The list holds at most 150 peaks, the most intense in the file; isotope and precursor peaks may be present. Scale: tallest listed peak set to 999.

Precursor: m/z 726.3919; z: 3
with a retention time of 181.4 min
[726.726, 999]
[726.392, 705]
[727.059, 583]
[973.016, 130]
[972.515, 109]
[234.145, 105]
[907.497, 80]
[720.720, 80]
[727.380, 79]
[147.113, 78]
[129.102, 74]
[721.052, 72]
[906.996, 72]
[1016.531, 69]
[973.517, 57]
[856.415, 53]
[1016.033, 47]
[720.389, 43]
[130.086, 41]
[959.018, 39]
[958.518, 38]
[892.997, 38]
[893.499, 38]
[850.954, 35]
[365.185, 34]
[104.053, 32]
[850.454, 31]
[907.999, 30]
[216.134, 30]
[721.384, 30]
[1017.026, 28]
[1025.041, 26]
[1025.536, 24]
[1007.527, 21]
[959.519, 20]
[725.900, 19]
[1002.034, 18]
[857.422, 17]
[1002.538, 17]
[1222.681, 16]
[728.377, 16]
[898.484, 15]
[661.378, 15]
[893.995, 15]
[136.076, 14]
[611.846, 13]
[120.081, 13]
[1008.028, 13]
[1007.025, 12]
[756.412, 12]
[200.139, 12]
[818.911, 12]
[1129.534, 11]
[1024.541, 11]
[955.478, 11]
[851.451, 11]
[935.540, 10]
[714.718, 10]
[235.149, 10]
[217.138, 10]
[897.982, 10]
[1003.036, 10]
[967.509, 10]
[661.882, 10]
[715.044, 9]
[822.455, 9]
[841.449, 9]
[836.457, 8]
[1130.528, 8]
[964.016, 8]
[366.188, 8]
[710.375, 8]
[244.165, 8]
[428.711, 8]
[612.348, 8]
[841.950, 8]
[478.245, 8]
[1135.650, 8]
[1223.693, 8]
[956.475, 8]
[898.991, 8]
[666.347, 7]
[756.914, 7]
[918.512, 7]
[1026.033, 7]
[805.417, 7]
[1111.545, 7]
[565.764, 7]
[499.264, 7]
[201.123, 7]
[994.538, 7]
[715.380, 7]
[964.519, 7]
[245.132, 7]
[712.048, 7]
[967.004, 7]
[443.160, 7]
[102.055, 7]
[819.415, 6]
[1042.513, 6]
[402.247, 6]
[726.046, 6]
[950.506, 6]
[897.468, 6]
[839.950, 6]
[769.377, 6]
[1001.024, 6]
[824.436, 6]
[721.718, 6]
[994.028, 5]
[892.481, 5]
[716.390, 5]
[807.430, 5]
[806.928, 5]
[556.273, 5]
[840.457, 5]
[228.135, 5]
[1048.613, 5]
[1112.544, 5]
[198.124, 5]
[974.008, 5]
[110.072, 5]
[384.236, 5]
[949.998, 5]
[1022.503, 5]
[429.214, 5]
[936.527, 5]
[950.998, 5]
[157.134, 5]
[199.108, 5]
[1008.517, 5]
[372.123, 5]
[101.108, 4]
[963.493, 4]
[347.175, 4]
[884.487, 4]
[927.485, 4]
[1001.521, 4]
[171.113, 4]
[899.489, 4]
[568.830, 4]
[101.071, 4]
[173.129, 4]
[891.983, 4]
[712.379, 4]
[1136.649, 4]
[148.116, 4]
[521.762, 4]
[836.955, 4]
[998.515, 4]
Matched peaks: 147.113 y1, 234.145 y2, 365.185 y3, 666.347 y6, 822.455 y7, 935.540 y8, 1048.613 y9, 1135.650 y10, 1222.681 y11, 611.846 y11^2, 661.378 y12^2, 839.950 y15^2, 897.468 y16^2, 228.135 b2, 384.236 b3, 499.264 b4, 856.415 b7, 428.711 b7^2, 955.478 b8, 478.245 b8^2, 1042.513 b9, 521.762 b9^2, 756.412 b13^2, 806.928 b14^2, 850.454 b15^2, 906.996 b16^2, 972.515 b17^2, 1016.033 b18^2, 129.102 y1-H2O, 130.086 y1-NH3, 216.134 y2-H2O, 347.175 y3-H2O, 805.417 y7-NH3, 918.512 y8-NH3, 967.004 y17-NH3^2, 1111.545 b10-H2O, 556.273 b10-H2O^2, 841.449 b15-H2O^2, 897.982 b16-H2O^2, 898.484 b16-NH3^2, 1007.025 b18-H2O^2, 1007.527 b18-NH3^2, 200.139 a2, 927.485 a8, 720.389 precursor-H2O^3, 720.720 precursor-NH3^3, 726.392 precursor^3, 173.129 internal SL-CO, 201.123 internal SL, 217.138 internal IM-CO, 245.132 internal IM, 101.108 K immonium, 102.055 E immonium, 104.053 M immonium, 148.116 y1+i, 235.149 y2+i, 366.188 y3+i, 429.214 b7^2+i, 612.348 y11^2+i, 661.882 y12^2+i, 721.052 precursor-NH3^3+i, 721.384 precursor-NH3^3+2i, 721.718 precursor-NH3^3+3i, 726.726 precursor^3+i, 727.059 precursor^3+2i, 756.914 b13^2+i, 807.430 b14^2+i, 840.457 y15^2+i, 841.950 b15-H2O^2+i, 850.954 b15^2+i, 851.451 b15^2+2i, 857.422 b7+i, 898.991 b16-NH3^2+i, 899.489 b16-NH3^2+2i, 907.497 b16^2+i, 907.999 b16^2+2i, 956.475 b8+i, 967.509 y17-NH3^2+i, 973.016 b17^2+i, 973.517 b17^2+2i, 1008.028 b18-NH3^2+i, 1016.531 b18^2+i, 1017.026 b18^2+2i, 1112.544 b10-H2O+i, 1136.649 y10+i, 1223.693 y11+i
Peptide call: NLRDIDEVSSLLRTSIMSK [99%]
Mods: none
Chemical formula: C91H161N27O32S
Monoisotopic mass: 2176.1522 Da
Precursor error: +0.8 ppm
Share of listed intensity explained: 85%
Bonds covered: 15 of 18
Precursor neutral mass: 2176.154 Da
Order not fixed by the main ion series: N1-L2, I5-E7

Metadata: The sample was sourced from Homo sapiens. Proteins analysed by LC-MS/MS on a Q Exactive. Sample details: method: Q Exactive, LC-MS/MS. Enzyme used for proteolysis: trypsin. The peptide ions were fragmented by HCD.